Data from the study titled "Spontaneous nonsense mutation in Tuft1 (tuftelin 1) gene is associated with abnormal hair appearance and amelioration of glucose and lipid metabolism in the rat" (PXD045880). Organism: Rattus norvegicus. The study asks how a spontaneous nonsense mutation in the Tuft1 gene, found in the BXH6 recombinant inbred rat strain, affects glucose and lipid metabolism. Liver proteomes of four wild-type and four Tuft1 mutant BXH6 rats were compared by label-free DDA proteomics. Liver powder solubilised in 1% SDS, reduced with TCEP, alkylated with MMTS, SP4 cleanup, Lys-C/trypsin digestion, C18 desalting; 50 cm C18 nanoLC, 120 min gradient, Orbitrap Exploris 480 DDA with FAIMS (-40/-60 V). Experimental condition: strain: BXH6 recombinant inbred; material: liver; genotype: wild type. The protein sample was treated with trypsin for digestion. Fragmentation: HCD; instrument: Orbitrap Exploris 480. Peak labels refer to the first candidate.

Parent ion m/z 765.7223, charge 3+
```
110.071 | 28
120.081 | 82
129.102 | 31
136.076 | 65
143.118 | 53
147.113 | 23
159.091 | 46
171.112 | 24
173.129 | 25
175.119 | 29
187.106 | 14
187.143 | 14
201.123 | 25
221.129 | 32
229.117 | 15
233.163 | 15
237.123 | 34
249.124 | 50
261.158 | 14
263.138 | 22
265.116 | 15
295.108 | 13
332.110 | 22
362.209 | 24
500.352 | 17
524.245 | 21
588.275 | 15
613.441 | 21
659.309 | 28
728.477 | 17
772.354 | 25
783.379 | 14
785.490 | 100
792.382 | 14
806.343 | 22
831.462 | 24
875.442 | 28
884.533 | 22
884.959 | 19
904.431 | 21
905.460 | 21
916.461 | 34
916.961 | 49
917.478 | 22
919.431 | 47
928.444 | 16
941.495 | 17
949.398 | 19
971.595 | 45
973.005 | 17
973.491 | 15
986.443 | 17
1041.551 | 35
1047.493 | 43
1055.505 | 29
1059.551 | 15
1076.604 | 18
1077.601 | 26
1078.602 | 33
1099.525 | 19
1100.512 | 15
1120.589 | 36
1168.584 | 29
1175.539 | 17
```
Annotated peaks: 175.119 [y1 +R], 500.352 [y4 +VLL], 613.441 [y5 +I], 728.477 [y6 +D], 785.490 [y7 +G], 971.595 [y9 +SV], 1120.589 [y10 +C[Methylthio]], 265.116 [b2 +TY], 806.343 [b7], 919.431 [b8 +L], 1047.493 [b9 +Q], 524.245 [b9++], 1175.539 [b10 +Q], 588.275 [b10++], 237.123 [a2], 110.071 [H immonium], 120.081 [F immonium], 136.076 [Y immonium]
Leading candidate: TYFAHDALQQC[Methylthio]SVGDIVLLR
Posterior probability: 90%
PTMs: methylthio (MMTS) blocking on C11; Chemical formula: C101H159N27O30S2; Calculated monoisotopic mass: 2294.1188 Da; Error: +11.5 ppm; Bonds covered: 11 of 19; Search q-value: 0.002; Source protein: Small ribosomal subunit protein uS17m (Mrps17, A6J0Q4); Protein's organism: Rattus norvegicus; Measured neutral mass: 2294.145 Da; Order taken from the database: T1-Y2, F3-A7, S12-V13, V17-L19